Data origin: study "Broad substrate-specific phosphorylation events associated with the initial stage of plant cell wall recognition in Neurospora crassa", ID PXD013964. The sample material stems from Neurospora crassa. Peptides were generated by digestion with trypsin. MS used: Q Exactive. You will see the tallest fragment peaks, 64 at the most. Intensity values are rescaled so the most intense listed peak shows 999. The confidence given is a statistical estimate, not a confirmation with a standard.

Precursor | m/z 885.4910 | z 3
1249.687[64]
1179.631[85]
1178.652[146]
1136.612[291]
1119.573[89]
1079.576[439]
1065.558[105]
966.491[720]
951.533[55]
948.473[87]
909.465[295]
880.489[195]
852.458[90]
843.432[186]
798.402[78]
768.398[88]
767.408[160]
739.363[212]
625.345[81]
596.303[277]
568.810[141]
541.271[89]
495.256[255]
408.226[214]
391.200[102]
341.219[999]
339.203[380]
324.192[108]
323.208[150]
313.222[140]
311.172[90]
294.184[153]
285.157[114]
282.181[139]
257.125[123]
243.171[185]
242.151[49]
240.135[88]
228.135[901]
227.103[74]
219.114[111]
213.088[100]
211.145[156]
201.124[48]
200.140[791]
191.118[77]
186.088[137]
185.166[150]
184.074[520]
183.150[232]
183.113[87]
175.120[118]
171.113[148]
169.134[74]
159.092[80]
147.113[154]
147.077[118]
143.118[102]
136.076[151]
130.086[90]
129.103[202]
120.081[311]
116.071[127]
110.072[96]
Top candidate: NLLPLQSGIGNIANAVIGGLE[+14.0157]TSNFK
P(correct): 90%
Modifications: methylation on E21
Calculated mass: 2653.4439 Da
Precursor mass error: +2.7 ppm
Intensity explained: 68%
Cleavages seen: 14 of 25
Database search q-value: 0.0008
From protein: Acetyl-CoA hydrolase (acu-8, P15937)
Organism: Neurospora crassa
Neutral mass: 2653.451 Da
Residues the ladder does not order: N1-L2, P4-N14
Annotated peaks: F immonium at 120.081, y1-H2O at 129.103, y1-NH3 at 130.086, internal-GI-CO at 143.118, y1 at 147.113, internal-GI at 171.113, internal-LP-CO at 183.150, internal-AN at 186.088, a2 at 200.140, internal-LP at 211.145, b2 at 228.135, internal-LQ at 242.151, internal-ANA at 257.125, internal-IGN at 285.157, y2 at 294.184, a3 at 313.222, b3-H2O at 323.208, b3-NH3 at 324.192, internal-PLQ at 339.203, b3 at 341.219, y3-NH3 at 391.200, y3 at 408.226, y4 at 495.256, y5 at 596.303, y12 2+ at 625.345, y6 at 739.363, y7 at 852.458, y8 at 909.465, y9-H2O at 948.473, y9 at 966.491, y10 at 1079.576, y11 at 1178.652, y12 at 1249.687